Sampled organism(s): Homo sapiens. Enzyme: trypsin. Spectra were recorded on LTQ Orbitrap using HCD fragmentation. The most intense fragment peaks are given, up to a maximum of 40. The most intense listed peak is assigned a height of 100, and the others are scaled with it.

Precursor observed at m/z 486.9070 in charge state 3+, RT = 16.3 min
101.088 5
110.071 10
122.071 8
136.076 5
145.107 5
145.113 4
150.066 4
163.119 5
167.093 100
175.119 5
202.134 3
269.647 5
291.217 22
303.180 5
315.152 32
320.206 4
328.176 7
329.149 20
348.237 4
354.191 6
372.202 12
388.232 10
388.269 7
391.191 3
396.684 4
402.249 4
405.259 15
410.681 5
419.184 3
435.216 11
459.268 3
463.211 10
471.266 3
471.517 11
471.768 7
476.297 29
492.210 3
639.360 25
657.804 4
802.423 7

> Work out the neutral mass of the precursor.
Take the m/z, subtract 1.00728, multiply what remains by 3, and you get 1457.699 Da.

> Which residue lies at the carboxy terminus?
Lysine, written K.

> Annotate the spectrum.
y1 at 291.217 | y2 at 405.259 | y3 at 476.297 | y4 at 639.360 | y5 at 802.423 | b1 at 202.134 | b2 at 303.180 | b3 at 463.211 | b4++ at 329.149 | b5++ at 410.681 | b6++ at 492.210 | y2-NH3 at 388.232 | y3-NH3 at 459.268 | a3 at 435.216 | imm(H) at 110.071 | imm(Y) at 136.076

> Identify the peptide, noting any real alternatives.
1. (itraq4)-GTC(cam)H(cam)YYANK(itraq4), 0.90

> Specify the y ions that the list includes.
y1, y2, y3, y4 and y5.

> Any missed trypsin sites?
No.

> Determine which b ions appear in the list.
b1, b2, b3, b4, b5 and b6.